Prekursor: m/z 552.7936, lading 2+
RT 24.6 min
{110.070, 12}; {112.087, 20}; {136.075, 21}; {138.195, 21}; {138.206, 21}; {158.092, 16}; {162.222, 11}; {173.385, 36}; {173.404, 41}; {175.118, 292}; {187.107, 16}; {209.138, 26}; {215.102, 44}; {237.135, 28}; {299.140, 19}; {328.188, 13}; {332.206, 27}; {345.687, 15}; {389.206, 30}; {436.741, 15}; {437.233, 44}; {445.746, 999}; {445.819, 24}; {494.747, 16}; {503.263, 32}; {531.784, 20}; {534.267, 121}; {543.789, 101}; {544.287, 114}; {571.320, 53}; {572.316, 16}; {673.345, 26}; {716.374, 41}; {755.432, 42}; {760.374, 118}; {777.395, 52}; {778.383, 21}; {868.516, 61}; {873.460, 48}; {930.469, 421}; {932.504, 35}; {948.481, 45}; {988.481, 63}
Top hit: VDISRPFDR
Reliability: 0.99
Other possibilities: none in contention
Elemental formula: C48H77N15O15
Share of listed intensity explained: 82%
Backbone bonds with an ion: 6 of 8
Protein: 3-oxoacyl-[acyl-carrier-protein] synthase 2 (fabF2, A0A0D8FRM2)
Residues: 205-213
Organism: Ferrimicrobium acidiphilum
Stretches of unproven order: P6-D8
Marked peaks:
{110.070, 12} (unknown); {112.087, 20} (immonium R-NH3); {136.075, 21} (unknown); {138.195, 21} (unknown); {138.206, 21} (unknown); {158.092, 16} (y(1)-NH3); {162.222, 11} (unknown); {173.385, 36} (unknown); {173.404, 41} (unknown); {175.118, 292} (y(1)); {187.107, 16} (a(2)); {209.138, 26} (unknown); {215.102, 44} (b(2)); {237.135, 28} (unknown); {299.140, 19} (unknown); {328.188, 13} (b(3)); {332.206, 27} (unknown); {345.687, 15} (y(5)++); {389.206, 30} (y(6)++); {436.741, 15} (y(7)-H2O++); {437.233, 44} (y(7)-NH3++); {445.746, 999} (y(7)++); {445.819, 24} (unknown); {494.747, 16} (y(8)-NH3++); {503.263, 32} (y(8)++); {531.784, 20} (unknown); {534.267, 121} (y(4)); {543.789, 101} (p-H2O++); {544.287, 114} (p-NH3++); {571.320, 53} (b(5)); {572.316, 16} (unknown); {673.345, 26} (y(5)-NH3); {716.374, 41} (unknown); {755.432, 42} (unknown); {760.374, 118} (y(6)-NH3); {777.395, 52} (y(6)); {778.383, 21} (unknown); {868.516, 61} (unknown); {873.460, 48} (y(7)-NH3); {930.469, 421} (b(8)); {932.504, 35} (unknown); {948.481, 45} (unknown); {988.481, 63} (y(8)-NH3)

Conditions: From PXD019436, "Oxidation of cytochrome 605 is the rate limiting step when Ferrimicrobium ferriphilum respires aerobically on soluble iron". Organism: Ferrimicrobium acidiphilum DSM 19497. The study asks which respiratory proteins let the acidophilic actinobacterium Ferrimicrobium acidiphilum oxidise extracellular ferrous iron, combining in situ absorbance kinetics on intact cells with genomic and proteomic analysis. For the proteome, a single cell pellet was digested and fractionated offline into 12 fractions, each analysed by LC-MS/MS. Recorded for this sample: run type: fraction series; strain: DSM 19497; material: cells; fraction: basic reverse phase fraction 09. Digestion of the proteins employed trypsin. For these measurements the instrument was Orbitrap Fusion and fragmentation was done by HCD.